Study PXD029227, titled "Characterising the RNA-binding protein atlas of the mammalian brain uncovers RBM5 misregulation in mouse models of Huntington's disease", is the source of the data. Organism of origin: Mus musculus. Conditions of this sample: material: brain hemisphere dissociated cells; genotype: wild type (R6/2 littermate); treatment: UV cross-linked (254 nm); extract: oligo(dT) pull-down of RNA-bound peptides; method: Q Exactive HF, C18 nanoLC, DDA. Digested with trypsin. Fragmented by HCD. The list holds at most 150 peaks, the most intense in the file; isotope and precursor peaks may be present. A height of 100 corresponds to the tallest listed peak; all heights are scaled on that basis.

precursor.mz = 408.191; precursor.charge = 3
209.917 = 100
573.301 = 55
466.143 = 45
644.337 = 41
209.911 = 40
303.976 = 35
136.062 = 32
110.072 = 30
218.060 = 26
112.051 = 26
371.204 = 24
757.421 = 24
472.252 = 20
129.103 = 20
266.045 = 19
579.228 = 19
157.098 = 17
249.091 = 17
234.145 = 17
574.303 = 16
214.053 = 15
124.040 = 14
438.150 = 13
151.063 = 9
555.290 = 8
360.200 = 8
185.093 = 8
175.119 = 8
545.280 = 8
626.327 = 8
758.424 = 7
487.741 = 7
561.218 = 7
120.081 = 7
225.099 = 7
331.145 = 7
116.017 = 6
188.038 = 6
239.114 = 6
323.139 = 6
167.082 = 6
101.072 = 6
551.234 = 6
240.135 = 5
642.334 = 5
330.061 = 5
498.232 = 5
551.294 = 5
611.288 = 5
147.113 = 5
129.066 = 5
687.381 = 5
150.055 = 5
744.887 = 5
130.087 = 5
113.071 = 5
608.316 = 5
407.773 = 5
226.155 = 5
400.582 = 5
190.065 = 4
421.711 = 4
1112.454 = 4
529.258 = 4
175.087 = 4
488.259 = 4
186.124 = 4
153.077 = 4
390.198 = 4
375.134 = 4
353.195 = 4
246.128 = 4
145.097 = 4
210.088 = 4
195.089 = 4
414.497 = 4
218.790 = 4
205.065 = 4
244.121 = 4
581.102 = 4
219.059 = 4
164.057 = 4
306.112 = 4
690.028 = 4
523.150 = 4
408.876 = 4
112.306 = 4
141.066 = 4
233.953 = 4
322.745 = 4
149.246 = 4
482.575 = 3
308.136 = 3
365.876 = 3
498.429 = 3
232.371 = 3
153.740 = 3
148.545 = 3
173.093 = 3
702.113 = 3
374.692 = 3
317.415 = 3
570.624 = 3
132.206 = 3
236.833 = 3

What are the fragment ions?
147.113 y1 +K | 234.145 y2 +S | 371.204 y3 +H | 472.252 y4 +T | 573.301 y5 +T | 644.337 y6 +A | 757.421 y7 +L | 487.741 y9^2+ +GC(+57.02) | 249.091 b2 +TM(+15.99) | 306.112 b3 +G | 466.143 b4 +C(+57.02) | 579.228 b5 +L | 129.103 y1-H2O | 130.087 y1-NH3 | 353.195 y3-H2O | 555.290 y5-H2O | 626.327 y6-H2O | 185.093 b2-CH4SO | 561.218 b5-H2O | 438.150 a4 | 551.234 a5 | 331.145 internal GC(+57.02)L | 110.072 immonium H | 574.303 y5 M+1 | 758.424 y7 M+1

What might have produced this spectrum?
1. TM(+15.99)GC(+57.02)LATTHSK	0.99